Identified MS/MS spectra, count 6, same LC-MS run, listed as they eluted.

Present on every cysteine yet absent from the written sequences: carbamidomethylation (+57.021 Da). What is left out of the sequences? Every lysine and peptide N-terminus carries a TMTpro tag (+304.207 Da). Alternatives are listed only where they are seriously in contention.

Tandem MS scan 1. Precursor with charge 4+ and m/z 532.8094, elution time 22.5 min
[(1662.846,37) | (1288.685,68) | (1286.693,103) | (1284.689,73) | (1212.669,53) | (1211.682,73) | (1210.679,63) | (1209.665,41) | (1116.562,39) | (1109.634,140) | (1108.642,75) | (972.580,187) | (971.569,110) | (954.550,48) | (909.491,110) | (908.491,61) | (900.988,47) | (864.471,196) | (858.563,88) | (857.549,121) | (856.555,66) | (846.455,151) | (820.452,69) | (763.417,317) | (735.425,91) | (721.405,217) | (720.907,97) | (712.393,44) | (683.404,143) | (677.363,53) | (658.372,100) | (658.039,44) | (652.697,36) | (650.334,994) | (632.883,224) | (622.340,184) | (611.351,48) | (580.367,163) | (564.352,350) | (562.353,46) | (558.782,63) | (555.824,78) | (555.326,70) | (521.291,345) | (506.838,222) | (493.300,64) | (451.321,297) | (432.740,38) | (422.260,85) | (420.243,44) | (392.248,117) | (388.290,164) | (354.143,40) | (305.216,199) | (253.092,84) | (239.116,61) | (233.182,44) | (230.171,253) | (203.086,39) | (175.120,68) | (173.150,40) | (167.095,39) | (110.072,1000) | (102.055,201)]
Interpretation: SEEITHDKEK [99%]
Monoisotopic mass: 2127.1993 Da; Mass error: +4.3 ppm
Ions assigned:
m/z 102.055: imm E
m/z 110.072: imm H
m/z 239.116: int TH
m/z 253.092: int HD
m/z 305.216: tag ion
m/z 354.143: int THD
m/z 392.248: b1
m/z 422.260: y5+++
m/z 451.321: y1
m/z 493.300: a2
m/z 506.838: y3++
m/z 521.291: b2
m/z 558.782: b7++
m/z 562.353: y2-H2O
m/z 564.352: y4++
m/z 580.367: y2
m/z 622.340: a3
m/z 632.883: y5++
m/z 650.334: b3
m/z 683.404: y6++
m/z 735.425: a4
m/z 763.417: b4
m/z 846.455: b5-H2O
m/z 864.471: b5
m/z 1116.562: b7

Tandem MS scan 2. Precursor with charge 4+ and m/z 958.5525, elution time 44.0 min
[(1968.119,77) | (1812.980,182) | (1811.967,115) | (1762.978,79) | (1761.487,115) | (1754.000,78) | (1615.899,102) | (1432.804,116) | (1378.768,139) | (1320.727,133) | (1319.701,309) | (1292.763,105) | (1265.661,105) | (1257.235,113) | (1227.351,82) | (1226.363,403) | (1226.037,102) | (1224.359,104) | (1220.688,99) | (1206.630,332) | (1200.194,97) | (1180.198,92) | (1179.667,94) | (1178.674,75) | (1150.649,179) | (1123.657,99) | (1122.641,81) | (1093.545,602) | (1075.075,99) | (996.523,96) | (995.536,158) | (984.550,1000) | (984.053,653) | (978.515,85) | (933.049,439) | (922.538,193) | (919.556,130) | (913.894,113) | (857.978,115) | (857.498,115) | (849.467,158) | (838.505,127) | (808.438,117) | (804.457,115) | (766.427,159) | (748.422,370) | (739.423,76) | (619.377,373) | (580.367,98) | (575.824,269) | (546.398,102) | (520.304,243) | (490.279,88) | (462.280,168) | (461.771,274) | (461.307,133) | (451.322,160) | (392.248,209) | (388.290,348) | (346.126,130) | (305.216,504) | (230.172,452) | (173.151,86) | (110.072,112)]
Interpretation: SQVETEDLILKPGVVHVIDIDRGEEK [99%]
Monoisotopic mass: 3830.1611 Da; Mass error: +5.2 ppm
Ions assigned:
m/z 110.072: imm H
m/z 305.216: tag ion
m/z 346.126: int TED
m/z 392.248: b1
m/z 451.322: y1
m/z 461.771: y5++
m/z 490.279: int PGVVH
m/z 520.304: b2
m/z 546.398: int LK
m/z 575.824: y7++
m/z 580.367: y2
m/z 619.377: b3
m/z 739.423: y10++
m/z 748.422: b4
m/z 766.427: y4
m/z 849.467: b5
m/z 857.498: y12++
m/z 922.538: y5
m/z 933.049: b11++
m/z 978.515: b6
m/z 984.053: y15++
m/z 984.550: y15++ iso1
m/z 1093.545: b7
m/z 1150.649: y7
m/z 1200.194: y16++
m/z 1206.630: b8
m/z 1265.661: y8
m/z 1319.701: b9
m/z 1378.768: y9
m/z 1432.804: b10
m/z 1812.980: y13

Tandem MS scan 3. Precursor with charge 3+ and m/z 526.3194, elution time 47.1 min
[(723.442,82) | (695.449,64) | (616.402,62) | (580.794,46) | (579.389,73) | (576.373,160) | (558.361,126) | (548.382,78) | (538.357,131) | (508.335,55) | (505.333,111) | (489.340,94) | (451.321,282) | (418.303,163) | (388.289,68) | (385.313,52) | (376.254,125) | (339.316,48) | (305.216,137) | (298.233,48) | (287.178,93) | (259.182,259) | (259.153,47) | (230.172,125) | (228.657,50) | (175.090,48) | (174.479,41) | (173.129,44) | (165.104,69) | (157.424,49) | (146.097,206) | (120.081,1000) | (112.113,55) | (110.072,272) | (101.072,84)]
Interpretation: ALSFFQQK [99%]
Monoisotopic mass: 1575.9270 Da; Mass error: +5.9 ppm
Ions assigned:
m/z 101.072: imm Q
m/z 120.081: imm F
m/z 305.216: tag ion
m/z 376.254: b1
m/z 451.321: y1
m/z 489.340: b2
m/z 548.382: a3
m/z 558.361: b3-H2O
m/z 576.373: b3
m/z 579.389: y2
m/z 695.449: a4
m/z 723.442: b4

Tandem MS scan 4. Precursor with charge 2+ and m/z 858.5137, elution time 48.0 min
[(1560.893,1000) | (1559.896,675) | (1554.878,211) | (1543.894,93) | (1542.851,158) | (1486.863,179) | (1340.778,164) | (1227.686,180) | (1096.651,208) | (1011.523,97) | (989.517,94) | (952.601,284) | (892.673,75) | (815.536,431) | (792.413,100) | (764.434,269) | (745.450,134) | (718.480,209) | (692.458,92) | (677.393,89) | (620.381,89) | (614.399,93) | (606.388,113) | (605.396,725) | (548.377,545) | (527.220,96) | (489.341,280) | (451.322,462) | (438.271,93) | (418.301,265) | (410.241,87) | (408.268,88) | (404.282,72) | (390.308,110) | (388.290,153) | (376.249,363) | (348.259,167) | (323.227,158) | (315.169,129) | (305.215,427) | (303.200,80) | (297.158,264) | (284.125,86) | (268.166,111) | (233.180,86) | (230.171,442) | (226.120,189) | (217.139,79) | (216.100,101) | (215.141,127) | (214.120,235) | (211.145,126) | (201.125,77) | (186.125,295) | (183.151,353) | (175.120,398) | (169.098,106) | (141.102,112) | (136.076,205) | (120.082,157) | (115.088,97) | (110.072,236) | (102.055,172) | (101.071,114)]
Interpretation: ALMGSPQLVAAVVR [99%]
Monoisotopic mass: 1715.0089 Da; Mass error: +2.3 ppm
Ions assigned:
m/z 101.071: imm Q
m/z 175.120: y1
m/z 305.215: tag ion
m/z 348.259: a1
m/z 376.249: b1
m/z 489.341: b2
m/z 614.399: y6
m/z 620.381: b3
m/z 677.393: b4
m/z 764.434: b5
m/z 952.601: y9
m/z 1096.651: y11
m/z 1227.686: y12
m/z 1340.778: y13

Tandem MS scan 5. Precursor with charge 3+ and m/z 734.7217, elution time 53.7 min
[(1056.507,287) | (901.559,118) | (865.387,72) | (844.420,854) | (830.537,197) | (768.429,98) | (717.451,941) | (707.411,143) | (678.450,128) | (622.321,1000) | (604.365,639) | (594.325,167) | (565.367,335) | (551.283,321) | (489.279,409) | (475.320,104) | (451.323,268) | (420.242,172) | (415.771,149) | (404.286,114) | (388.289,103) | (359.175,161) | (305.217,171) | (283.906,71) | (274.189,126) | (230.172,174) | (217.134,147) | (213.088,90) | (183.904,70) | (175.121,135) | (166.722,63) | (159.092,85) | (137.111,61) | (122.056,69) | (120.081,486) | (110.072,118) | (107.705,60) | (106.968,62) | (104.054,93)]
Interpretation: VAELLANMPDPTQDEVR [99%]
Monoisotopic mass: 2201.1323 Da; Mass error: +5.0 ppm
Ions assigned:
m/z 104.054: imm M
m/z 175.121: y1
m/z 213.088: int PD
m/z 274.189: y2
m/z 305.217: tag ion
m/z 404.286: b1
m/z 475.320: b2
m/z 604.365: b3
m/z 717.451: b4
m/z 830.537: b5
m/z 844.420: y7
m/z 901.559: b6
m/z 1056.507: y9

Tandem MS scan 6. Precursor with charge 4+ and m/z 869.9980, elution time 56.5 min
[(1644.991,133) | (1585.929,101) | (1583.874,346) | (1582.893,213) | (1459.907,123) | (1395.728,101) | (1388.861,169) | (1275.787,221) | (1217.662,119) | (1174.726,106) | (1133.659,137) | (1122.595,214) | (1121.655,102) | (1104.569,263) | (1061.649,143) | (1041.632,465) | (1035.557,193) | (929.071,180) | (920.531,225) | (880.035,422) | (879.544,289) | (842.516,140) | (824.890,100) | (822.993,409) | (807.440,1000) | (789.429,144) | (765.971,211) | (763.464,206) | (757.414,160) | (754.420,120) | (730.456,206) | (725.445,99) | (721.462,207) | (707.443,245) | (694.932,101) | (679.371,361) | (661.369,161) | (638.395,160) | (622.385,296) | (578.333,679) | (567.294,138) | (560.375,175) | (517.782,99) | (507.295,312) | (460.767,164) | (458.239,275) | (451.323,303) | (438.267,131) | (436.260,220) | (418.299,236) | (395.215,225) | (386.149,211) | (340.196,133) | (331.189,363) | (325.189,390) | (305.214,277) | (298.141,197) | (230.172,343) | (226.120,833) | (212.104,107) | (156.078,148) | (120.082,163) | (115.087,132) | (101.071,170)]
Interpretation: MAATQIDSLCPQVINAALTLAARPQSK [90%]
Monoisotopic mass: 3475.9140 Da; Mass error: +14.0 ppm
Ions assigned:
m/z 101.071: imm Q
m/z 226.120: int PQ
m/z 325.189: int PQV
m/z 386.149: int CPQ
m/z 436.260: b1
m/z 451.323: y1
m/z 507.295: b2
m/z 578.333: b3
m/z 638.395: y9++
m/z 661.369: b4-H2O
m/z 679.371: b4
m/z 694.932: y10++
m/z 721.462: y11-H2O++
m/z 730.456: y11++
m/z 763.464: y4
m/z 765.971: y12++
m/z 789.429: b5-H2O
m/z 807.440: b5
m/z 822.993: y13++
m/z 879.544: y14++
m/z 920.531: b6
m/z 929.071: y15++
m/z 1035.557: b7
m/z 1041.632: y17++
m/z 1061.649: y7
m/z 1104.569: b8-H2O
m/z 1121.655: y18++
m/z 1122.595: b8
m/z 1174.726: y8
m/z 1217.662: b9-H2O
m/z 1275.787: y9
m/z 1388.861: y10
m/z 1395.728: b10
m/z 1459.907: y11
m/z 1644.991: y13

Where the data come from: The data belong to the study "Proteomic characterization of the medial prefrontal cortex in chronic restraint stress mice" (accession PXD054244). Organism of origin: Mus musculus. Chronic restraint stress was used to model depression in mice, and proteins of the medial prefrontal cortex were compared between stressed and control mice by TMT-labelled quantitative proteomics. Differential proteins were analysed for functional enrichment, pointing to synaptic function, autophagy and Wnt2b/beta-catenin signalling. Experimental condition: material: medial prefrontal cortex. The peptides result from digestion with trypsin. For these measurements the instrument was Orbitrap Fusion Lumos.